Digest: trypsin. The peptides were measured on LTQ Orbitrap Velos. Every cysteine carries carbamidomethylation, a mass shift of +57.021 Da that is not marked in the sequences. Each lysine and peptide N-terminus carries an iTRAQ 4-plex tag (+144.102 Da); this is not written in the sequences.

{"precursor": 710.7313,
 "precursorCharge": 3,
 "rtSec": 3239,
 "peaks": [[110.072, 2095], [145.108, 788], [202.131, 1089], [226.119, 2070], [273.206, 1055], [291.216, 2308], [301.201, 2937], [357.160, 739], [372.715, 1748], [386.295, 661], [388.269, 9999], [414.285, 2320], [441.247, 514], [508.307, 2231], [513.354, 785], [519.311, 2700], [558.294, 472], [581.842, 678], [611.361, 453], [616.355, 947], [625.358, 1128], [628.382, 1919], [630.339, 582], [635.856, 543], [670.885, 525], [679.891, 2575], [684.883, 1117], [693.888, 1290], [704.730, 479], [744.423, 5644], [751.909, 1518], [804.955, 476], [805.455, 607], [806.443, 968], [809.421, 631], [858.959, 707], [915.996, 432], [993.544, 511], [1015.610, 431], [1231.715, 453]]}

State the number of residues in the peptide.
Residue count: 15.

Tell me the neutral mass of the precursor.
2129.172 Da, i.e. (m/z − 1.00728) × 3.

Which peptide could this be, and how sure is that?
{"GVIVDKDFSHPQMPK": "high"}

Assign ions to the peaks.
110.072,immonium H
145.108,intact tag
202.131,b1
226.119,internal-PQ
273.206,a2
291.216,y1
301.201,b2
357.160,internal-PQM
372.715,y5^2
386.295,a3
388.269,y2
414.285,b3
441.247,y6^2
508.307,b7^2
513.354,b4
519.311,y3
558.294,y8^2
581.842,b8^2
616.355,b9-18^2
625.358,b9^2
628.382,b5
630.339,y4-17
684.883,b10-18^2
693.888,b10^2
704.730,p-18^3
744.423,y5
751.909,y10^2
806.443,b12^2
809.421,y11^2
858.959,y12^2
1015.610,b7

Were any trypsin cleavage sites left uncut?
Missed after K6; count 1.

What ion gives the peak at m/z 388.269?
The signal at m/z 388.269 is annotated y2: the last 2 residues (PK), charge 1+.